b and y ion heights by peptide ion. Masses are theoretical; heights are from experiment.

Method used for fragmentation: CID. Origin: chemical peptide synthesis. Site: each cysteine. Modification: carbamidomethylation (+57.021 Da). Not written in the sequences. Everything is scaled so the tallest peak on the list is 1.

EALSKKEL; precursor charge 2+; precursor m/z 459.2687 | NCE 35
201.0870|0.170 [b2]
259.1708|0.010 [y4 2+]
261.1445|0.030 [y2]
302.6869|0.070 [y5 2+]
314.1711|0.030 [b3]
329.2001|0.050 [b6 2+]
359.2289|0.380 [y6 2+]
389.2395|0.140 [y3]
393.7214|1.000 [b7 2+]
394.7475|0.520 [y7 2+]
401.2031|0.040 [b4]
517.3344|0.140 [y4]
529.2980|0.030 [b5]
604.3665|0.460 [y5]
657.3930|0.230 [b6]
717.4505|0.270 [y6]
786.4356|0.170 [b7]
788.4876|0.010 [y7]

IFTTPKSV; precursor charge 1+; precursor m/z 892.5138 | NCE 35
333.2133|0.040 [y3]
362.2074|0.010 [b3]
430.2660|1.000 [y4]
463.2551|0.020 [b4]
531.3137|0.140 [y5]
560.3079|0.020 [b5]
632.3614|0.200 [y6]
688.4028|0.130 [b6]
775.4349|0.460 [b7]
779.4298|0.050 [y7]

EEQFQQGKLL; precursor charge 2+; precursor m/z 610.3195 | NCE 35
245.1860|0.339 [y2]
259.0925|0.048 [b2]
373.2809|0.065 [y3]
387.1510|0.081 [b3]
430.3024|0.274 [y4]
481.2769|0.097 [y8 2+]
488.2302|0.306 [b8 2+]
534.2195|0.081 [b4]
544.7722|1.000 [b9 2+]
545.7982|0.097 [y9 2+]
558.3610|0.258 [y5]
662.2780|0.081 [b5]
686.4196|0.177 [y6]
790.3366|0.161 [b6]
833.4880|0.129 [y7]
847.3581|0.081 [b7]
961.5466|0.065 [y8]
975.4531|0.403 [b8]
1088.5371|0.032 [b9]

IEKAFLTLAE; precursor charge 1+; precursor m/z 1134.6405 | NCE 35
442.2660|0.020 [b4]
546.3134|0.040 [y5]
589.3344|0.060 [b5]
693.3818|0.020 [y6]
702.4185|0.290 [b6]
764.4189|0.010 [y7]
803.4662|0.220 [b7]
892.5139|0.110 [y8]
916.5502|1.000 [b8]
987.5873|0.970 [b9]

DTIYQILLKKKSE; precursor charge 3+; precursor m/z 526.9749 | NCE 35
217.0819|0.050 [b2]
330.1660|0.010 [b3]
366.7343|0.020 [y6 2+]
423.2764|0.010 [y7 2+]
479.8184|0.010 [y8 2+]
543.8477|0.050 [y9 2+]
544.8212|0.040 [b9 2+]
625.3793|0.610 [y10 2+]
672.9161|0.010 [b11 2+]
681.9214|1.000 [y11 2+]

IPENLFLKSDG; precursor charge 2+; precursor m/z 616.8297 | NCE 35
211.1441|0.020 [b2]
260.1423|0.010 [y5 2+]
278.0983|0.020 [y3]
340.1867|0.020 [b3]
406.1932|0.100 [y4]
454.2296|0.050 [b4]
511.7613|0.010 [y9 2+]
519.2773|0.080 [y5]
521.8002|0.060 [b9 2+]
560.2877|1.000 [y10 2+]
567.3137|0.110 [b5]
579.3137|0.220 [b10 2+]
666.3457|0.160 [y6]
714.3821|0.080 [b6]
779.4298|0.050 [y7]
827.4662|0.080 [b7]
893.4727|0.070 [y8]
955.5612|0.110 [b8]
1022.5153|0.090 [y9]
1042.5931|0.010 [b9]
1119.5681|0.080 [y10]

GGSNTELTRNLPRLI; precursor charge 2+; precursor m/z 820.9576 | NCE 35
491.8115|0.091 [y8 2+]
498.3398|0.515 [y4]
548.3535|0.394 [y9 2+]
611.4239|0.212 [y5]
612.8748|0.151 [y10 2+]
620.8177|0.030 [b12 2+]
659.2995|0.030 [b7]
663.3986|0.151 [y11 2+]
698.8682|1.000 [b13 2+]
720.4201|0.061 [y12 2+]
725.4669|0.424 [y6]
755.4102|0.394 [b14 2+]
763.9361|0.121 [y13 2+]
792.4468|0.091 [y14 2+]
916.4483|0.182 [b9]
982.6156|0.030 [y8]
1030.4912|0.242 [b10]
1095.6997|0.030 [y9]
1143.5753|0.697 [b11]
1224.7423|0.030 [y10]